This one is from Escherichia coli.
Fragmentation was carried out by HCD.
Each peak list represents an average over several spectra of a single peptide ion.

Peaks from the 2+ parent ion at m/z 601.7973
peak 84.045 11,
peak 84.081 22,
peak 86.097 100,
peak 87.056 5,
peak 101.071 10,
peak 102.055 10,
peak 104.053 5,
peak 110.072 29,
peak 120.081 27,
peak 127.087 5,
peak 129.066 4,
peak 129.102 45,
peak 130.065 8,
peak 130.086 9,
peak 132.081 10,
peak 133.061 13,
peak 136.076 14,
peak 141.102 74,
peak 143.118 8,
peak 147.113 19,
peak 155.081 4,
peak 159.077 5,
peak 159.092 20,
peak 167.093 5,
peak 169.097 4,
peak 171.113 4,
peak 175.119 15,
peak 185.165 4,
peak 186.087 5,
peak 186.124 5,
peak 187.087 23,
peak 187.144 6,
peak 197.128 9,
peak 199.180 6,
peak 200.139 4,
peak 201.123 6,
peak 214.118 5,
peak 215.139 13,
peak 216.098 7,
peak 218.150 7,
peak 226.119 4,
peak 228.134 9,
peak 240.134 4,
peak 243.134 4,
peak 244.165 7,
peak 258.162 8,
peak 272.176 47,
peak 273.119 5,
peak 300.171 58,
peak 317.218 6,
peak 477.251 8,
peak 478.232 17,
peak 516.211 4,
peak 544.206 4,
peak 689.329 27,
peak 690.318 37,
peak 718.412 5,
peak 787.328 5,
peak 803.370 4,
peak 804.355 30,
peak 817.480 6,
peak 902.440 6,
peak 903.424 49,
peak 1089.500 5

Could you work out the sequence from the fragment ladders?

From precursor m/z 601.7973 and charge 2+, the neutral mass comes to 1201.580 Da.

y fragments, read from the C-terminus, starting with one water and one proton (19.018):
y1 147.113: +128.095 = K
y3 317.218: +170.105 = a gap that may be A + V, or G + L/I (this step gives no order)
y 477.251: +160.033 = a gap that may be C + G (this step gives no order)
y 689.329: +212.078 = a gap that may be D + P (this step gives no order)
y 804.355: +115.026 = a gap consistent with D
y 903.424: +99.069 = V
y 1089.500: +186.076 = W
Going from the last y ion to the whole peptide (MH+): 113.09 = L/I

From these steps alone: LWV<gap 115.026><gap 212.078><gap 160.033><gap 170.105>K. Each L may be isoleucine.

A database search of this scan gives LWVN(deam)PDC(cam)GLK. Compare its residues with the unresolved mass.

N(deam) weighs 115.027, for the gap of 115.026.
PD weighs 212.080, for the gap of 212.078.
C(cam) weighs 160.031, for the gap of 160.033.
GL weighs 170.106, for the gap of 170.105.
Total: 1201.580 Da calculated, 1201.580 Da from the precursor.

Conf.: 0.99
Annotation: y1 at 147.113; y3 at 317.218; y4 at 477.251; y6 at 689.329; y7 at 804.355; y8 at 903.424; y9 at 1089.500; b2 at 300.171; y1-H2O at 129.102; y1-NH3 at 130.086; y7-NH3 at 787.328; a2 at 272.176; int GL-CO at 143.118; int GL at 171.113; immonium K-NH3 at 84.081; immonium L/I at 86.097; immonium W at 159.092